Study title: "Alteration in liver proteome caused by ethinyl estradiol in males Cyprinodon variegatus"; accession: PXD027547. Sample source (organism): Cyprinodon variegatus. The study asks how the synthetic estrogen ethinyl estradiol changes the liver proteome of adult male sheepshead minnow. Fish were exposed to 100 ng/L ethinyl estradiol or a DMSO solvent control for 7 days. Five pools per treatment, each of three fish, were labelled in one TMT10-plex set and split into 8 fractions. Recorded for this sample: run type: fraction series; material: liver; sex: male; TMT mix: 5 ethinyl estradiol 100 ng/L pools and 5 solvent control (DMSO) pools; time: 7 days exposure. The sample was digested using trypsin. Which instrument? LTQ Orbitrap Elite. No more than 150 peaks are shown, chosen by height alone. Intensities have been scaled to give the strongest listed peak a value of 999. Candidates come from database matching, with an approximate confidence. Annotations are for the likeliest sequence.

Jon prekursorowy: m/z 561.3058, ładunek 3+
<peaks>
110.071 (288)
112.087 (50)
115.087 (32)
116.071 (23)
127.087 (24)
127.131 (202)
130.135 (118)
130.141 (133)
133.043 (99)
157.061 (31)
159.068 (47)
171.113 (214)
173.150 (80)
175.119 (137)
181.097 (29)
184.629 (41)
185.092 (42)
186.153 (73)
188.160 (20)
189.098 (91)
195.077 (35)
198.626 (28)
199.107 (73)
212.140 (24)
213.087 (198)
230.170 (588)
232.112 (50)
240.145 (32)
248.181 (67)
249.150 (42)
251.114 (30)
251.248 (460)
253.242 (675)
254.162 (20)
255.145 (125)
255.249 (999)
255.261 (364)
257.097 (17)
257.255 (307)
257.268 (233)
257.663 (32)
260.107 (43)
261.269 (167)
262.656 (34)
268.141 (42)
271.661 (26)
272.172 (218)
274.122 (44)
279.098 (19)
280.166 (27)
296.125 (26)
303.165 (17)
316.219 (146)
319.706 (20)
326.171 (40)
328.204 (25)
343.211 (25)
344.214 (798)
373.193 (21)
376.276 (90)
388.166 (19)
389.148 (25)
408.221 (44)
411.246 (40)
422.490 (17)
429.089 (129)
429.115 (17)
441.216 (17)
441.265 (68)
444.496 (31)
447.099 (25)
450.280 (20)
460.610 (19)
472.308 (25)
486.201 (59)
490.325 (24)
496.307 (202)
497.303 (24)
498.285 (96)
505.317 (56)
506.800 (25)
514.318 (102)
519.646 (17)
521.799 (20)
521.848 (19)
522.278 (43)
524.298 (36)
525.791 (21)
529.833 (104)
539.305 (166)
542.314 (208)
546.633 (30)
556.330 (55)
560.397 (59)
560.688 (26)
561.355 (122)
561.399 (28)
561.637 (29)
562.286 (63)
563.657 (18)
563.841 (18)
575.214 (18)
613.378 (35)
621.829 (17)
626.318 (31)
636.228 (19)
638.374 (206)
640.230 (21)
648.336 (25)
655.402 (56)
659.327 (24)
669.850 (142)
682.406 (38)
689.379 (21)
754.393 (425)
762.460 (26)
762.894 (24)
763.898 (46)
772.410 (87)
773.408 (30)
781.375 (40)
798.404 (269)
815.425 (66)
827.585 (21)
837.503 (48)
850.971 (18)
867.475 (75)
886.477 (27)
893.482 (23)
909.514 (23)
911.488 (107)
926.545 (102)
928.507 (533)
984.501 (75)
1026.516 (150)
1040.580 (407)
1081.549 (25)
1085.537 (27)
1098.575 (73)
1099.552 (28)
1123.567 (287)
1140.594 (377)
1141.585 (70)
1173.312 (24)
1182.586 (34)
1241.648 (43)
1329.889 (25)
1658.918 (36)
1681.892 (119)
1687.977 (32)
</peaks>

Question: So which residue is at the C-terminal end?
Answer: Arginine, R.

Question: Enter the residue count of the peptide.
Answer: 12 residues long.

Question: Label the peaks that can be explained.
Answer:
ion	m/z
imm. R-17	112.09
reporter	127.13
reporter	130.14
reporter	130.14
imm. C(cam)	133.04
y1	175.12
intact tag	230.17
y2-18	254.16
y2-17	255.15
y2	272.17
a1	316.22
PDL internal	326.17
y5^2	328.20
b1	344.21
LC[Carbamidomethyl]V internal	373.19
C[Carbamidomethyl]VQ internal	388.17
DLC[Carbamidomethyl] internal	389.15
y6^2	408.22
y3-17	411.25
b2	441.27
PDLC[Carbamidomethyl] internal	486.20
a3	514.32
y8^2	522.28
b3-18	524.30
y4-17	539.31
b3	542.31
y4	556.33
y5-17	638.37
y5	655.40
y11^2	669.85
b5	754.39
y6-17	798.40
y6	815.43
b6	867.48
y7-17	911.49
y7	928.51
y8-17	1026.52
y9-17	1123.57
y9	1140.59
y10	1241.65
prec	1681.89

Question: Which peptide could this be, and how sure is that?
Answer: [TMT6plex]-NPTPDLC[Carbamidomethyl]VQRPR
Match confidence: 99%

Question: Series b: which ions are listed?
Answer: b1, b2, b3, b5 and b6.

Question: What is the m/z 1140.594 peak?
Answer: m/z: 1140.594 | Ion: y9 | Description: the last 9 residues (PDLCVQRPR), charge 1+